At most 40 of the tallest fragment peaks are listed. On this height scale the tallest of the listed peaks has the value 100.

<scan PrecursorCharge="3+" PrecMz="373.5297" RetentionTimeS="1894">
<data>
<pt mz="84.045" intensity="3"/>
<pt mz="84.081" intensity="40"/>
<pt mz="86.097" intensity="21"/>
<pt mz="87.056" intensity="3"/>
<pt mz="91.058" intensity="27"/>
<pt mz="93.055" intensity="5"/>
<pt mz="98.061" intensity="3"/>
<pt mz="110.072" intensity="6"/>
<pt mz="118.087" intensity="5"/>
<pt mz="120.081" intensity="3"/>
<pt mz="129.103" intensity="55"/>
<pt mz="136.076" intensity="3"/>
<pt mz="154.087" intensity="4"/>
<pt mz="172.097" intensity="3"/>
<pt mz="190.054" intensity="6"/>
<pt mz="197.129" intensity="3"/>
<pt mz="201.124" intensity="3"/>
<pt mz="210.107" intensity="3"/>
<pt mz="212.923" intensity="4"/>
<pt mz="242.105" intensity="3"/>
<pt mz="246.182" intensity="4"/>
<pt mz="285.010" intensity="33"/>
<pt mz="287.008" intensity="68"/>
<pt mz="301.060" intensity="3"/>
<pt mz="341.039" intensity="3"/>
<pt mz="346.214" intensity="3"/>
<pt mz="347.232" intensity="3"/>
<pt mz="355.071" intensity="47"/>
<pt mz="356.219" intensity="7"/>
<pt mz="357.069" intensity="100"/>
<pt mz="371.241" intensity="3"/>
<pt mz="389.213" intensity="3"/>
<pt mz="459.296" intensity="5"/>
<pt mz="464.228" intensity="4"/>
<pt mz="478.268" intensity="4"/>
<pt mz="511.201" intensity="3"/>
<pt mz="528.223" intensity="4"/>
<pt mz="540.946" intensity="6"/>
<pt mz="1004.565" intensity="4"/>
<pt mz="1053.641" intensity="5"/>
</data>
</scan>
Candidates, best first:
  KM(+15.99)DHLMTKV: 0.90
Mods: oxidation on M2; Organism: Homo sapiens; Observed mass: 1117.567 Da; Order not fixed by the main ion series: K1-H4
Ion assignments:
84.081  K-NH3 immonium
86.097  L/I immonium
110.072  H immonium
118.087  y1+
246.182  y2+
347.232  y3+
464.228  b4-CH4SO+
478.268  y4+
511.201  b4-NH3+
528.223  b4+

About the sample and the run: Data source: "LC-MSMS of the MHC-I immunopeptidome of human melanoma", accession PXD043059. Species sampled: Homo sapiens. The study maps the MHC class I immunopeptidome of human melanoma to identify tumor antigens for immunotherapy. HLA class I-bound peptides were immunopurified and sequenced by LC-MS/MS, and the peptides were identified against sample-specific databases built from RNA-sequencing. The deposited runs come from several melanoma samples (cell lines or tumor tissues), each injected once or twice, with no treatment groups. Recorded for this sample: extract: MHC class I immunoprecipitated peptides. No protease digestion was performed before the peptides were measured. Acquisition was done on orbitrap.